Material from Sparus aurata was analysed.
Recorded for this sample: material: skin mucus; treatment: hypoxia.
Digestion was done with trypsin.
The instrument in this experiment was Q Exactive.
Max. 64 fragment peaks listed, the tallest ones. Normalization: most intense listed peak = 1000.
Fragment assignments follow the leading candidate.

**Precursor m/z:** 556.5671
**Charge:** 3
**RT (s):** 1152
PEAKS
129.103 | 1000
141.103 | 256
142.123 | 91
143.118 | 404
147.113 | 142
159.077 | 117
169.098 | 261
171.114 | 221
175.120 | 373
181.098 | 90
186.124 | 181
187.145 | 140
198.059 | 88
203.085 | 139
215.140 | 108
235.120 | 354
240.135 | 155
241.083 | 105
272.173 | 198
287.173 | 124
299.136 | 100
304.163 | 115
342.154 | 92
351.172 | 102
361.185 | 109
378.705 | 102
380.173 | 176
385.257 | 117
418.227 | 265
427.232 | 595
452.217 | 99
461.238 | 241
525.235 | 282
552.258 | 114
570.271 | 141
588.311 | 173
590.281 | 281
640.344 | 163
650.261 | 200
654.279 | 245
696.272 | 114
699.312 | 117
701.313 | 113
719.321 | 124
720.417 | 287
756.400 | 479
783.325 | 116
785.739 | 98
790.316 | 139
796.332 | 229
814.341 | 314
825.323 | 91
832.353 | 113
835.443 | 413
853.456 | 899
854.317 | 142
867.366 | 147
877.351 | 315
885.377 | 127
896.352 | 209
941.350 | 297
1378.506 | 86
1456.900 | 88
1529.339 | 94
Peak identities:
129.103,y(1)-H2O
147.113,y(1)
235.120,b(2)
287.173,y(3)-CH4SO
351.172,y(3)
380.173,b(3)-H2O
461.238,y(5)-CH4SO
525.235,y(5)
552.258,b(5)-H2O
570.271,b(5)
590.281,y(6)-CH4SO
650.261,b(12)-H2O^2
654.279,y(6)
699.312,b(6)
719.321,y(7)-CH4SO
783.325,y(7)
796.332,b(7)-H2O
814.341,b(7)
867.366,b(8)-H2O
885.377,b(8)
Best match: HPYATEDAEESSGM(+15.99)K
How sure: confident
Chemical formula: C68H102N18O29S | Precursor mass error: +0.8 ppm | Explained intensity: 34% | Bonds covered: 9 of 14 | From protein: Grainyhead-like transcription factor 1 (GRHL1, A0A671YQB3) | Observed mass: 1666.679 Da